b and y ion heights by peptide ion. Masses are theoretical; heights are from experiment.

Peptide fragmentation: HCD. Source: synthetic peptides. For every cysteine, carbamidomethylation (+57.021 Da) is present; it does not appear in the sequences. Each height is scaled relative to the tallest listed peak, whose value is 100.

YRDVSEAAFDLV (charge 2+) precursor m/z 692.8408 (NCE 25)
118.086	6	y1
231.170	33	y2
411.193	8	b7^2
446.712	20	b8^2
520.246	5	b9^2
534.267	9	b4
577.759	73	b10^2
634.301	21	b11^2
750.342	15	b6
821.379	19	b7
892.416	58	b8
1039.484	25	b9
1154.511	100	b10
1267.595	12	b11

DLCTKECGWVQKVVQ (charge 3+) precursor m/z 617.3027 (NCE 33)
147.076	100	y1
229.118	37	b2
246.145	19	y2
389.149	4	b3
473.308	9	y4
601.367	15	y5
680.856	4	y11^2
700.435	12	y6
802.882	4	b13^2
811.395	9	y13^2
852.416	4	b14^2
964.386	6	b8
1150.466	4	b9

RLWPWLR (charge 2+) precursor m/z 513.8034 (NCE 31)
175.119	100	y1
270.192	8	b2
277.166	4	b4^2
286.171	2	y4^2
288.203	4	y2
370.206	5	b5^2
379.211	2	y5^2
456.272	35	b3
474.282	3	y3
553.325	6	b4
571.335	36	y4
739.404	46	b5
757.414	36	y5
852.488	46	b6
870.498	42	y6

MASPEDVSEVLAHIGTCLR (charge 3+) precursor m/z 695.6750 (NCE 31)
175.119	20	y1
203.085	72	b2
290.117	40	b3
428.727	23	y7^2
464.245	18	y8^2
520.787	6	y9^2
549.281	11	y4
570.321	12	y10^2
606.303	100	y5
634.843	4	y11^2
678.359	73	y12^2
719.387	73	y6
727.893	35	y13^2
785.406	82	y14^2
849.928	58	y15^2
856.446	71	y7
898.454	99	y16^2
927.483	61	y8
941.970	45	y17^2
977.489	15	y18^2
1040.567	49	y9
1139.635	17	y10
1268.678	6	y11
1355.710	22	y12

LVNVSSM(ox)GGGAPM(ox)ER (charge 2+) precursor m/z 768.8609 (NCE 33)
175.119	9	y1
213.160	39	b2
304.162	4	y2
327.203	100	b3
426.271	15	b4
451.197	2	y3
469.197	6	y9^2
512.713	4	y10^2
513.303	5	b5
548.250	47	y4
556.229	4	y11^2
600.335	2	b6
605.763	4	y12^2
619.287	7	y5
662.785	3	y13^2
676.308	12	y6
733.330	14	y7
747.371	2	b7
790.351	44	y8
804.392	1	b8
918.435	1	b10
937.387	16	y9
989.472	2	b11
1024.419	29	y10
1111.451	57	y11
1210.519	10	y12
1324.562	10	y13

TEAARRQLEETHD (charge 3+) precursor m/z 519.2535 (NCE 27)
134.045	7	y1
231.098	11	b2
271.104	15	y2
343.191	6	b6^2
372.151	16	y3
407.220	3	b7^2
514.244	13	y8^2
528.283	12	b9^2
592.805	60	b10^2
643.328	100	b11^2
663.331	8	y11^2
711.858	18	b12^2

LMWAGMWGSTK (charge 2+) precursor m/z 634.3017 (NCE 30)
147.113	45	y1
245.132	19	b2
248.160	2	y2
335.193	3	y3
392.214	16	y4
431.211	15	b3
502.248	9	b4
512.239	14	y9^2
559.270	2	b5
578.293	29	y5
709.334	11	y6
766.355	74	y7
837.392	71	y8
1023.472	100	y9
1154.512	12	y10

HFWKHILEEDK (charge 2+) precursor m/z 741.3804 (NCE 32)
147.113	16	y1
262.140	32	y2
285.135	100	b2
391.182	12	y3
425.230	4	b6^2
471.214	14	b3
481.772	5	b7^2
520.225	15	y4
546.293	3	b8^2
599.309	6	b4
599.317	6	y9^2
610.814	8	b9^2
633.309	27	y5
668.328	12	b10^2
672.851	14	y10^2
736.368	3	b5
746.393	18	y6
849.452	11	b6
883.452	40	y7
962.536	6	b7
1011.547	18	y8
1091.578	4	b8
1197.626	42	y9
1220.621	5	b9
1335.648	4	b10
1344.695	13	y10

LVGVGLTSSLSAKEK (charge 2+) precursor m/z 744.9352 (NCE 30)
147.113	35	y1
213.160	35	b2
270.181	51	b3
276.155	7	y2
539.355	9	b6
560.814	8	y11^2
610.348	11	y12^2
638.859	80	y13^2
675.404	9	y6
849.468	31	y8
927.551	8	b10
950.515	77	y9
1063.599	9	y10
1120.621	100	y11
1276.711	59	y13

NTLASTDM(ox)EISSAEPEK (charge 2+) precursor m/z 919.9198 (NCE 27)
147.113	7	y1
216.098	67	b2
276.155	3	y2
329.182	64	b3
373.208	100	y3
400.219	39	b4
487.251	5	b5
502.251	17	y4
568.761	1	y10^2
573.288	11	y5
588.299	1	b6
626.274	1	y11^2
660.320	19	y6
676.798	3	y12^2
703.326	3	b7
720.314	7	y13^2
747.352	52	y7
755.833	6	y14^2
812.375	18	y15^2
850.361	2	b8
860.436	16	y8
862.898	2	y16^2
979.404	6	b9
989.479	14	y9
1092.488	6	b10
1136.514	16	y10
1179.520	2	b11
1251.541	33	y11
1266.552	1	b12
1337.589	2	b13
1352.589	36	y12
1439.621	90	y13
1466.631	6	b14
1510.658	63	y14
1623.742	11	y15

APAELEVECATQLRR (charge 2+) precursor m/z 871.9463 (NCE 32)
169.097	11	b2
175.119	61	y1
369.177	20	b4
482.261	8	b5
566.798	16	y9^2
611.304	8	b6
687.862	35	y11^2
710.372	8	b7
752.383	9	y12^2
787.901	10	y13^2
836.428	21	y14^2
839.415	100	b8
904.478	17	y7
1132.589	6	y9

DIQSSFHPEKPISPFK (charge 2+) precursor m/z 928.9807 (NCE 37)
147.113	34	y1
229.118	39	b2
294.181	53	y2
357.177	54	b3
391.234	100	y3
444.209	14	b4
478.266	69	y4
521.800	4	y9^2
531.241	4	b5
590.330	6	y10^2
591.350	5	y5
678.309	3	b6
688.403	79	y6
815.368	31	b7
912.421	2	b8
945.540	6	y8
1041.464	7	b9
1042.593	69	y9
1169.559	10	b10
1179.652	10	y10
1266.611	2	b11
1326.720	5	y11
1379.695	5	b12
1413.753	2	y12
1466.727	4	b13
1500.785	6	y13

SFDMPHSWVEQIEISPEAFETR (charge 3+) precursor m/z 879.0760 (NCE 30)
175.119	7	y1
235.108	7	b2
276.167	13	y2
350.135	22	b3
405.209	6	y3
425.209	30	y7^2
468.725	8	y8^2
552.278	10	y4
608.758	9	b10^2
623.315	25	y5
672.788	21	b11^2
715.287	6	b6
729.330	3	b12^2
752.357	11	y6
802.319	7	b7
849.410	100	y7
936.442	90	y8
988.398	10	b8
1049.526	51	y9
1087.467	19	b9
1178.569	39	y10
1216.509	19	b10
1291.653	9	y11
1344.568	25	b11
1457.652	4	b12
1586.694	3	b13

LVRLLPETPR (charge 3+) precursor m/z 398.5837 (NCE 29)
175.119	14	y1
213.160	3	b2
241.676	12	b4^2
272.172	19	y2
298.218	5	b5^2
300.161	87	y5^2
346.745	11	b6^2
369.261	19	b3
373.219	38	y3
482.345	45	b4
491.296	19	y8^2
502.262	41	y4
540.830	20	y9^2
595.429	76	b5
599.315	100	y5
821.524	7	b7